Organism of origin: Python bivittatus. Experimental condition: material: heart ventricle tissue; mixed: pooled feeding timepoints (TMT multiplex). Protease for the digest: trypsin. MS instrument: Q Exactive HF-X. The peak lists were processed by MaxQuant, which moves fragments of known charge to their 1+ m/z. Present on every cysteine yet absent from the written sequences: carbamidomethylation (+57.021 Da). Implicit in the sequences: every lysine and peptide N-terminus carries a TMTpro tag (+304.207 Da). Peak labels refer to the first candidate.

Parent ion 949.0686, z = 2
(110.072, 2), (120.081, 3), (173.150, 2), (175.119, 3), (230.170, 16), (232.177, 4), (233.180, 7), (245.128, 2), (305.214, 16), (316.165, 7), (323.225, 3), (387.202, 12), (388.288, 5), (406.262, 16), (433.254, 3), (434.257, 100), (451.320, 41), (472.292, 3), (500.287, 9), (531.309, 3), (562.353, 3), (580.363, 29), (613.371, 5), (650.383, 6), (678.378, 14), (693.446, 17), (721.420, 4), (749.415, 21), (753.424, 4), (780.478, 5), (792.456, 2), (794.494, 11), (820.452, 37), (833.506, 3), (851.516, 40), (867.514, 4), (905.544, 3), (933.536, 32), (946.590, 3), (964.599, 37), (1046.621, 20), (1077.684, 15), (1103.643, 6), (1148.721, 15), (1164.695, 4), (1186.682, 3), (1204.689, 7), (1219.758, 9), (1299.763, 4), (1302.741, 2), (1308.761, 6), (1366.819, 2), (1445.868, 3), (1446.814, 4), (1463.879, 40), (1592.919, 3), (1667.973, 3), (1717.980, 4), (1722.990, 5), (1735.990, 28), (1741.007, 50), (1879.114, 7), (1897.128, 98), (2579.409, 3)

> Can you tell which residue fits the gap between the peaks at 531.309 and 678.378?
Here the gap is 147.069, a match for phenylalanine (F) with its residue mass of 147.068.

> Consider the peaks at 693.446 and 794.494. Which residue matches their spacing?
The gap amounts to 101.048; the matching residue is threonine (T) at residue mass 101.048.

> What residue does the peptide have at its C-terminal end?
Lysine [K].

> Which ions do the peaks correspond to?
120.081 F immonium
245.128 int. PF
305.214 cleaved tag
316.165 int. PFA
387.202 int. PFAA
406.262 a(1)
434.257 b(1)
451.320 y(1)
500.287 int. PFAAI
531.309 b(2)
562.353 y(2)-H2O
580.363 y(2)
613.371 int. PFAAIL
650.383 a(3)
678.378 b(3)
693.446 y(3)
721.420 a(4)
749.415 b(4)
792.456 a(5)
794.494 y(4)
820.452 b(5)
833.506 y(5)-H2O
851.516 y(5)
905.544 a(6)
933.536 b(6)
946.590 y(6)-H2O
964.599 y(6)
1046.621 b(7)
1077.684 y(7)
1103.643 b(8)
1148.721 y(8)
1186.682 b(9)-H2O
1204.689 b(9)
1219.758 y(9)
1299.763 b(10)-H2O
1366.819 y(10)
1445.868 y(11)-H2O
1446.814 b(11)
1463.879 y(11)
1897.128 precursor

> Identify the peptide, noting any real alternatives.
EPFAAILGTLEK
Match confidence: 99%

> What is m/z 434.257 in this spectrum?
Assignment for m/z 434.257: b(1), i.e. the first residue (E), charge 1+.